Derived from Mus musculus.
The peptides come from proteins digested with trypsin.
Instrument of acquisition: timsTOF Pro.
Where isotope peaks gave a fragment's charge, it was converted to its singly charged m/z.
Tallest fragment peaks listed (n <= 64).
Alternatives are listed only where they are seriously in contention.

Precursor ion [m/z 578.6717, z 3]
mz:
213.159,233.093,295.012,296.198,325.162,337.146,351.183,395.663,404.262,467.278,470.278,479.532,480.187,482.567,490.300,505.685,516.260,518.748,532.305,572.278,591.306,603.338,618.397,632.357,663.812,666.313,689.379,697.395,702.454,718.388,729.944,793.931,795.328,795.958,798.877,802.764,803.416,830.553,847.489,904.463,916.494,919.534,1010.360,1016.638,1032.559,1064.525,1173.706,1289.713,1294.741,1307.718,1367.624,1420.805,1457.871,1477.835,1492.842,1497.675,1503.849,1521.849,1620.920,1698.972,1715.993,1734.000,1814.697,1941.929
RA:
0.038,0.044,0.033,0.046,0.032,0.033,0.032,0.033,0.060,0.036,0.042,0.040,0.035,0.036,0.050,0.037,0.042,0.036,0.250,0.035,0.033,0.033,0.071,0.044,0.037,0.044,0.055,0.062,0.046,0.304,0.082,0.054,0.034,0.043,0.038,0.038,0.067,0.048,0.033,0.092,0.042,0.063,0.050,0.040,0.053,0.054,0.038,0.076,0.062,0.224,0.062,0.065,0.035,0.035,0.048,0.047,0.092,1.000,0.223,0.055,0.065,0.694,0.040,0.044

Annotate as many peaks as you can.
1521.849 -> y12; 1734.000 -> p; 718.388 -> y6; 532.305 -> y5; 1307.718 -> y10; 1620.920 -> y13; 904.463 -> y7; 1503.849 -> y12-H2O; 1289.713 -> y10-H2O; 1420.805 -> y11; 404.262 -> internal-KFK; 1032.559 -> y8; 490.300 -> internal-TIKF; 830.553 -> b7; 296.198 -> b3-H2O; 702.454 -> b6; 1016.638 -> b8; 213.159 -> b2; 351.183 -> y6-NH3++

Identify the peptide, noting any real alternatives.
LVTIKFKWWGLQSK (near certain, 99%)

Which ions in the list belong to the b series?
b2, b6, b7 and b8.

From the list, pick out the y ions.
y5, y6, y7, y8, y10, y11, y12 and y13.